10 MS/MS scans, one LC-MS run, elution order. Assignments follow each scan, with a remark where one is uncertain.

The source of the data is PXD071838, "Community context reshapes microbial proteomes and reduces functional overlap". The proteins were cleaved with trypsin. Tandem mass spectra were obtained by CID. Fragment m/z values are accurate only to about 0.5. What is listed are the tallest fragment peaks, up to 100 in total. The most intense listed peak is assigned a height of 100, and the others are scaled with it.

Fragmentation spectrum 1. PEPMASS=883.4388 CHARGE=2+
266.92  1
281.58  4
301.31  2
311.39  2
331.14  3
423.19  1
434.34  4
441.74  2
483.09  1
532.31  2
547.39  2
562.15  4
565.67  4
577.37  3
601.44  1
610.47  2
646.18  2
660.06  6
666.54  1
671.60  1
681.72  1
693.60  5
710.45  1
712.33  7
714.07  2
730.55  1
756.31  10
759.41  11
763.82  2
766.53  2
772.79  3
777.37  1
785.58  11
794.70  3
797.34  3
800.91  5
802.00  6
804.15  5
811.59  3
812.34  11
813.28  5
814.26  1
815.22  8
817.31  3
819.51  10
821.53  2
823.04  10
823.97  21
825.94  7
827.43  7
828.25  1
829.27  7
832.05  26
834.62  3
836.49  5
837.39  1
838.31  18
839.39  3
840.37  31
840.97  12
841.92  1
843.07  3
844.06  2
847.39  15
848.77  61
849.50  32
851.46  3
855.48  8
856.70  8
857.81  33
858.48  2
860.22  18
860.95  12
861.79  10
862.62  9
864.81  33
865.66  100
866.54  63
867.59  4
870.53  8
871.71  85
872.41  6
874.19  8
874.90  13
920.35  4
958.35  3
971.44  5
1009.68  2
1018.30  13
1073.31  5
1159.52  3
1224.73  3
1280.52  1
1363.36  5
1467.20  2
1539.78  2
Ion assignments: nothing assigned
Likeliest peptide: unidentified

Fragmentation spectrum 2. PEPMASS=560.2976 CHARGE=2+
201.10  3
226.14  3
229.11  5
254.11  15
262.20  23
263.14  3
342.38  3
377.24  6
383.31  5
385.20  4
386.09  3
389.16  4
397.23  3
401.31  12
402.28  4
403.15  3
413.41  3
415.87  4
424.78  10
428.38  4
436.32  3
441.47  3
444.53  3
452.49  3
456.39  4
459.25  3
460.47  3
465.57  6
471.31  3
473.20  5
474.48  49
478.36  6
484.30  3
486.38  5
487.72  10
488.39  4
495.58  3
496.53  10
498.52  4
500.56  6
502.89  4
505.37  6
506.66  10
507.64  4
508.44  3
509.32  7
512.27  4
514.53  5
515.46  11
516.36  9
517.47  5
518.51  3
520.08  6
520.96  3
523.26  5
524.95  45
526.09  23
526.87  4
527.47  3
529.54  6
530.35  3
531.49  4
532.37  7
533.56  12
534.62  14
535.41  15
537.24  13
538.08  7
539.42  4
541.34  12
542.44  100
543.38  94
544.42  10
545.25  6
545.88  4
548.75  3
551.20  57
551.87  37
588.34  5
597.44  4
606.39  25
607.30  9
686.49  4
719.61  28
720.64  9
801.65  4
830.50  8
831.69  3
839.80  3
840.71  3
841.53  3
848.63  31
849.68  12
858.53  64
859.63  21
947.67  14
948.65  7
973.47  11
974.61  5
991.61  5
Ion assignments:
m/z 262.20: y2
m/z 377.24: y3
m/z 505.37: y4
m/z 606.39: y5
m/z 719.61: y6
m/z 848.63: y7
m/z 424.78: y7 2+
m/z 947.67: y8
m/z 474.48: y8 2+
m/z 524.95: y9 2+
m/z 401.31: b4
m/z 858.53: b8
m/z 973.47: b9
m/z 588.34: y5-H2O
m/z 254.11: b3-H2O
m/z 383.31: b4-H2O
m/z 597.44: b6-H2O
m/z 551.20: prec-H2O 2+
m/z 402.28: b4 M+1
m/z 607.30: y5 M+1
m/z 720.64: y6 M+1
m/z 849.68: y7 M+1
m/z 859.63: b8 M+1
m/z 948.65: y8 M+1
m/z 974.61: b9 M+1
Likeliest peptide: ATVEITKDDK
Probability correct: 99%
Molecular formula: C47H82N12O19
Monoisotopic mass: 1118.5819 Da
Protein: Simple sugar transport system permease protein (SAMN02745229_00493, A0A1M5T6D0)
Residues whose order the peaks leave open: none

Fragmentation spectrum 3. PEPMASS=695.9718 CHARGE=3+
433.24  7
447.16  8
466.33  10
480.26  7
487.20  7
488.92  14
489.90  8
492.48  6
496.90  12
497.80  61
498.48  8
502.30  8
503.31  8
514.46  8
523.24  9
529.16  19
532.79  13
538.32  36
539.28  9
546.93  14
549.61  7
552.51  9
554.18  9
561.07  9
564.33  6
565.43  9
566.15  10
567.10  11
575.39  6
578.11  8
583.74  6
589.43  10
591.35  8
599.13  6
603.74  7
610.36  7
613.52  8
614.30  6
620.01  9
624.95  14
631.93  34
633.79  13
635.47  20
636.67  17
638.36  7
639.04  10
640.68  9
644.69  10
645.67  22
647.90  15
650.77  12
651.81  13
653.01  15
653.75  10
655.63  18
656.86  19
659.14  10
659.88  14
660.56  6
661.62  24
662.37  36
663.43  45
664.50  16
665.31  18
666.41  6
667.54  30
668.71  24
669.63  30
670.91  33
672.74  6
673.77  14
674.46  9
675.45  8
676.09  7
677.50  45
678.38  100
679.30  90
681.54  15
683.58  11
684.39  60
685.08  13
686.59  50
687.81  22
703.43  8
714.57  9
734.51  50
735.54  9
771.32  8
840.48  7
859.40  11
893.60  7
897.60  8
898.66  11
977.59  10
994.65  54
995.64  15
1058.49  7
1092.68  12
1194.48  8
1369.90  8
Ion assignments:
m/z 663.43: y6
m/z 734.51: y7
m/z 897.60: y8
m/z 994.65: y9
m/z 497.80: y9 2+
m/z 662.37: y12 2+
m/z 771.32: y14 2+
m/z 1092.68: b10
m/z 546.93: b10 2+
m/z 589.43: y5-NH3
m/z 859.40: b8-H2O
m/z 703.43: b13-H2O 2+
m/z 664.50: y6 M+1
m/z 735.54: y7 M+1
m/z 995.64: y9 M+1
Likeliest peptide: EGDKDM(ox)ANTNPYAGTQTEK
Probability correct: 60%
Lower-ranked matches: another sequence or form (40%)

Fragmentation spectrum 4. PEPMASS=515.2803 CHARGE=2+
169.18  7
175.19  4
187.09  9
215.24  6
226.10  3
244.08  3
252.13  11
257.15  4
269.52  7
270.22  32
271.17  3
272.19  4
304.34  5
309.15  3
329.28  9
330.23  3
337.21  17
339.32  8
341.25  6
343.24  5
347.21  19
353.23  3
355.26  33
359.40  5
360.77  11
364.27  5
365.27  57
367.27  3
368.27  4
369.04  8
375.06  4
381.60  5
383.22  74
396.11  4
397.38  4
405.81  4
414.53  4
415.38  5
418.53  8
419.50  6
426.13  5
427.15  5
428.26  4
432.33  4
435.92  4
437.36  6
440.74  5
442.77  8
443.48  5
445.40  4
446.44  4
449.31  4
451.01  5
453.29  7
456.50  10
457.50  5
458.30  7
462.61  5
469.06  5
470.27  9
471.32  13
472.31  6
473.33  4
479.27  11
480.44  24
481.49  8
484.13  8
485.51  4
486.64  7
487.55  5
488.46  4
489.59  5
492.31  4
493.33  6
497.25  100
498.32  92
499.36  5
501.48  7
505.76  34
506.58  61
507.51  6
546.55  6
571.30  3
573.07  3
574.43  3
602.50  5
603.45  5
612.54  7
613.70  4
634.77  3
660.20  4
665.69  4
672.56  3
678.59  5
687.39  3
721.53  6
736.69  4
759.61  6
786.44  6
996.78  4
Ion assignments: nothing assigned
Likeliest peptide: unassigned

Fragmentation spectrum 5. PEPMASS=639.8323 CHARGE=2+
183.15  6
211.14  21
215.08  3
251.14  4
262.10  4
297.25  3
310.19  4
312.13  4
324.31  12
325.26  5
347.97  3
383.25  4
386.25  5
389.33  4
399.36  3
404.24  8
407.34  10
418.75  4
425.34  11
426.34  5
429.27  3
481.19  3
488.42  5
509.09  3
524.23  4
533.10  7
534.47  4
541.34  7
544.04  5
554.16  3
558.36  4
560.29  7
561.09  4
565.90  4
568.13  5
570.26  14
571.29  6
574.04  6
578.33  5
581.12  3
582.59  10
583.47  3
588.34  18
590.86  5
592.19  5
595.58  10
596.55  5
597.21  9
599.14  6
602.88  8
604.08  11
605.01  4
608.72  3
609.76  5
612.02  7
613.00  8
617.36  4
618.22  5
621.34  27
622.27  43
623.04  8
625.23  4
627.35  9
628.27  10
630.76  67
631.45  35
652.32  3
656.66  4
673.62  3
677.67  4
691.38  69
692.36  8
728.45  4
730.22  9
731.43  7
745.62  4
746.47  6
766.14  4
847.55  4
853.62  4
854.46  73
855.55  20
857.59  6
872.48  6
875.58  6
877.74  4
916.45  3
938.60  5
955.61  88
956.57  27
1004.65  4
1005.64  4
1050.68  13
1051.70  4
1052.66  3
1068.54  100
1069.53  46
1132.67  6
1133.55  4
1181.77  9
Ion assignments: nothing assigned
Likeliest peptide: no confident match

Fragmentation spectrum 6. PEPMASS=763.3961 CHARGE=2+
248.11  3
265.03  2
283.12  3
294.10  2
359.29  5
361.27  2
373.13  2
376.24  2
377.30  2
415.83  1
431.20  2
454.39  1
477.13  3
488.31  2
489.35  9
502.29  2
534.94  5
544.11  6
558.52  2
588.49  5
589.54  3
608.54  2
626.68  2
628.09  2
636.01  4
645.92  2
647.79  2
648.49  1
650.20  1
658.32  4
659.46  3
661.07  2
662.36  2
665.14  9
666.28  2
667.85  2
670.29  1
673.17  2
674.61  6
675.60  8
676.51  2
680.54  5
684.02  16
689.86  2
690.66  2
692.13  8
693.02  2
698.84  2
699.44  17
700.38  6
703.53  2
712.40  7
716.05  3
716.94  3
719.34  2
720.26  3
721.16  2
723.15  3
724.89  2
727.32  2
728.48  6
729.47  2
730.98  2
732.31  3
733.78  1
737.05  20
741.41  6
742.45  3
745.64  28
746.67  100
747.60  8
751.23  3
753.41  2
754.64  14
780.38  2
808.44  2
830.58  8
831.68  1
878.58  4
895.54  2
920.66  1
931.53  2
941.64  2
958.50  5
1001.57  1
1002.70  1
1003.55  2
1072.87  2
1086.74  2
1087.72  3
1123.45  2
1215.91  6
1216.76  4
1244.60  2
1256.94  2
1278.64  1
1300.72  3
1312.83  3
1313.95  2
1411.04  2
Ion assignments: nothing assigned
Likeliest peptide: not identified

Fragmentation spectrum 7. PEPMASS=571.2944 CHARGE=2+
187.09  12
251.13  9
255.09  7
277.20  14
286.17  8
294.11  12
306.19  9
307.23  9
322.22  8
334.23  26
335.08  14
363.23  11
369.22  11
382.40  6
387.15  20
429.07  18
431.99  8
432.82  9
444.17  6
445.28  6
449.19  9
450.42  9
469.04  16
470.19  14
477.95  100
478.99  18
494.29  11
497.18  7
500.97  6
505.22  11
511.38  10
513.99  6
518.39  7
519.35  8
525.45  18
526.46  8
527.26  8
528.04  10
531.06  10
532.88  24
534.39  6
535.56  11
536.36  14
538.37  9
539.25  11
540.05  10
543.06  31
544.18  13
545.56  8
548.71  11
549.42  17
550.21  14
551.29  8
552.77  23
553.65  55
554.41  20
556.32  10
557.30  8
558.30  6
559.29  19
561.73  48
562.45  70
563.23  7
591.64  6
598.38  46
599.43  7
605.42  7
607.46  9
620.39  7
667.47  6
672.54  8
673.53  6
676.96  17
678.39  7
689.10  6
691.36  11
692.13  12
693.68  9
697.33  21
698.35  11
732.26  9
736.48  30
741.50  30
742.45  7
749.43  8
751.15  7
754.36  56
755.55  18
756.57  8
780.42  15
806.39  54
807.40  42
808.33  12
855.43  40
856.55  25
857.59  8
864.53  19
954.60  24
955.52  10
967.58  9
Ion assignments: nothing assigned
Likeliest peptide: none found

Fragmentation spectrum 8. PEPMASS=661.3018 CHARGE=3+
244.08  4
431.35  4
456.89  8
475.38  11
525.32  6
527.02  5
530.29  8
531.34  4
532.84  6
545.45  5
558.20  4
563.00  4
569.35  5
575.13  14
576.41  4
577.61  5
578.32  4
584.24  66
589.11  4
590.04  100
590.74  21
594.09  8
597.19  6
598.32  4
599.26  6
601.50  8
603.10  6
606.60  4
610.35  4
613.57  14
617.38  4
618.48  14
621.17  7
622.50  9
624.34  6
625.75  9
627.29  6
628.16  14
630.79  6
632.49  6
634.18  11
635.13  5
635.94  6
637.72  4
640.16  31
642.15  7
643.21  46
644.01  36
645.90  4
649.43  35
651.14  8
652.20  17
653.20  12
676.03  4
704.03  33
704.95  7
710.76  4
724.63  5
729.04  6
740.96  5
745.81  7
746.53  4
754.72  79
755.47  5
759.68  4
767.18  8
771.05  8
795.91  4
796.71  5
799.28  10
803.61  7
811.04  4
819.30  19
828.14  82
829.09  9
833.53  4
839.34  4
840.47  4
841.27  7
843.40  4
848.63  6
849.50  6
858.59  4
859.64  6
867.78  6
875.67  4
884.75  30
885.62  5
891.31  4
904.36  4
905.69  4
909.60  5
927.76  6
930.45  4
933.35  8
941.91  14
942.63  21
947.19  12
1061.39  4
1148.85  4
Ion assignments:
m/z 431.35: y3
m/z 904.36: y7
m/z 575.13: y9 2+
m/z 618.48: y10 2+
m/z 704.03: y12 2+
m/z 754.72: y13 2+
m/z 828.14: y14 2+
m/z 884.75: y15 2+
m/z 941.91: y16 2+
m/z 475.38: b4
m/z 576.41: b5
m/z 590.74: b11 2+
m/z 819.30: y14-NH3 2+ or y14-H2O 2+
Likeliest peptide: VDIM(ox)TGNSPFTEENHFK
Probability correct: 90%
Molecular formula: C86H128N22O30S
Monoisotopic mass: 1980.8887 Da
Protein: Dolichyl-phosphate-mannose-protein mannosyltransferase (SAMN02745229_02871, A0A1M6A3T1)
Residues whose order the peaks leave open: G6-N7, P9-F10, E12-N14, H15-K17

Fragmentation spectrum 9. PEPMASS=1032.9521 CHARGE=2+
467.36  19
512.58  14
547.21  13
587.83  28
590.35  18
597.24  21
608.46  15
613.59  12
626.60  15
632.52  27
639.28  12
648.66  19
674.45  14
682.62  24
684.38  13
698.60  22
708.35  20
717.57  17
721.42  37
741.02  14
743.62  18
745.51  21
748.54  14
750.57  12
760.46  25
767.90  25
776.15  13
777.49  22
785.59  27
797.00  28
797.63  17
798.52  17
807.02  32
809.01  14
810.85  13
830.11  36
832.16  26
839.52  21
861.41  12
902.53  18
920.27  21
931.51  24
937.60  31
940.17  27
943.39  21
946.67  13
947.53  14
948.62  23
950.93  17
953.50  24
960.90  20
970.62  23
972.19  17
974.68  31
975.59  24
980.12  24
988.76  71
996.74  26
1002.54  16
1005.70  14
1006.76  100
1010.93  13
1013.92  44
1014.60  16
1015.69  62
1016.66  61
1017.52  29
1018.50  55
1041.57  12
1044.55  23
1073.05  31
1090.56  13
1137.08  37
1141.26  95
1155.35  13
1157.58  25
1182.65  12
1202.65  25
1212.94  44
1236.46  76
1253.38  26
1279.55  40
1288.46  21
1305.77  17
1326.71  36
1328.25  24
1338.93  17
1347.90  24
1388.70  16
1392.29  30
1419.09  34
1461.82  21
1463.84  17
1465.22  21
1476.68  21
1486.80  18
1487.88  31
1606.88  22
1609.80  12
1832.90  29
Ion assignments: nothing assigned
Likeliest peptide: not identified

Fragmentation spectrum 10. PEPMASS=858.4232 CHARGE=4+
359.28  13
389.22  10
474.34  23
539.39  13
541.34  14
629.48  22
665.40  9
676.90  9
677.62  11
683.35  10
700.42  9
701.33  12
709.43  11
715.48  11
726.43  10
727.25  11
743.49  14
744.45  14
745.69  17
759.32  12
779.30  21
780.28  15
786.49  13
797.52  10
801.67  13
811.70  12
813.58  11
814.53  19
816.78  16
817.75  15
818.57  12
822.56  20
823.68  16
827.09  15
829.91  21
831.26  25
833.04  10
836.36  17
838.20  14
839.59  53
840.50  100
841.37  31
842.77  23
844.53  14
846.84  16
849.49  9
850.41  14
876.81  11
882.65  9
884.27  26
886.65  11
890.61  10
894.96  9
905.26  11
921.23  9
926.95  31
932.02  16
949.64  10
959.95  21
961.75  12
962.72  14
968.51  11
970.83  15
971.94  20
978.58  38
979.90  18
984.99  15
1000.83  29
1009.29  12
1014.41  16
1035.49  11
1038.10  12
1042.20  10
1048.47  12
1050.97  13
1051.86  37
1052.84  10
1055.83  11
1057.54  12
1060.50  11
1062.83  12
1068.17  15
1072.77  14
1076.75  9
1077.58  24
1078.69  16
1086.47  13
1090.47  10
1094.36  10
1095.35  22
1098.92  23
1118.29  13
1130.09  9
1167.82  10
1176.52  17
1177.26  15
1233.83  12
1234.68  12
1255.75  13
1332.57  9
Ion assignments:
m/z 743.49: y7
m/z 814.53: y8
m/z 961.75: y9
m/z 1051.86: y19 2+
m/z 1095.35: y20 2+
m/z 359.28: b4
m/z 665.40: b14 2+
m/z 978.58: y18-H2O 2+
m/z 1057.54: b21 2+ or y10-H2O
Likeliest peptide: AMVGGAM(ox)APTHAMSQEEIDGLIENFAAAARRAK
Probability correct: 25%
Lower-ranked matches: AM(ox)VGGAMAPTHAMSQEEIDGLIENFAAAARRAK (10%); another sequence or form (65%)